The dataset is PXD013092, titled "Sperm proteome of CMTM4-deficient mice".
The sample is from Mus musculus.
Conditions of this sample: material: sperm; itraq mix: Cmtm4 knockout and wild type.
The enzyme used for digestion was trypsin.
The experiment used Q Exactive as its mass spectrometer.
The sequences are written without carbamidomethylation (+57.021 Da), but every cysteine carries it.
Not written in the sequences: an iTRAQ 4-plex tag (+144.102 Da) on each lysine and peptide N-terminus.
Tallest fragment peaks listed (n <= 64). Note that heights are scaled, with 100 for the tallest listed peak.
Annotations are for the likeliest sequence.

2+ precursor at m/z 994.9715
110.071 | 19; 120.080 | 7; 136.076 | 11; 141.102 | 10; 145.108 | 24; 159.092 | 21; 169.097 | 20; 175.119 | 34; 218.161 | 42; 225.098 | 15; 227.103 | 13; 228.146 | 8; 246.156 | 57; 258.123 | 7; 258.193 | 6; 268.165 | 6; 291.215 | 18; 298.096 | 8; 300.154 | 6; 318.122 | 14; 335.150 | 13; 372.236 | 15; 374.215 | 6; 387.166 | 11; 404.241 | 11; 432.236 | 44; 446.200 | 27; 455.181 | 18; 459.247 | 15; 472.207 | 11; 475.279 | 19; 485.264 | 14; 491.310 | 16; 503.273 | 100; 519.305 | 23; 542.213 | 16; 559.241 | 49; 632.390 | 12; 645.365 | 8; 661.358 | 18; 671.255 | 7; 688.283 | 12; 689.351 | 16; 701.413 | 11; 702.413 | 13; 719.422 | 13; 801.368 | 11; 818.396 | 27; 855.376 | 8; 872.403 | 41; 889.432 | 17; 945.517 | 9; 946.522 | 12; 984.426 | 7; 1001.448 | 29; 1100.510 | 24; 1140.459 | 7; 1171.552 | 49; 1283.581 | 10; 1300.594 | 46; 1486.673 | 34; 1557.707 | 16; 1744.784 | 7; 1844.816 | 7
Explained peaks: 503.273 -> b3, 246.156 -> b1, 559.241 -> y4, 1171.552 -> y10, 1300.594 -> y11, 432.236 -> b2, 218.161 -> a1, 872.403 -> y7, 1486.673 -> y12, 175.119 -> y1, 1001.448 -> y8, 818.396 -> b5, 1100.510 -> y9, 145.108 -> cleaved tag, 159.092 -> immonium W, 110.071 -> immonium H, 475.279 -> a3, 455.181 -> y3-NH3, 661.358 -> a4, 889.432 -> b6, 542.213 -> y4-NH3, 689.351 -> b4, 1557.707 -> y13, 225.098 -> internal-SH, 485.264 -> b3-H2O, 318.122 -> y2-NH3, 335.150 -> y2, 688.283 -> y5, 404.241 -> a2, 472.207 -> y3, 801.368 -> y6, 387.166 -> internal-AWE, 1283.581 -> y11-NH3, 855.376 -> y7-NH3, 298.096 -> internal-HC, 258.123 -> internal-WA, 984.426 -> y8-NH3, 671.255 -> y5-NH3, 300.154 -> internal-EAV
Sequence: TWAWEAVEALESHCR, high, 99%
PTMs: only the fixed ones | Molecular formula: C85[13C]3H129N24[15N]O26S | Monoisotopic mass: 1987.9332 Da | Mass error: -2.4 ppm | Matched intensity: 76% | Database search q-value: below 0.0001 | Measured neutral mass: 1987.928 Da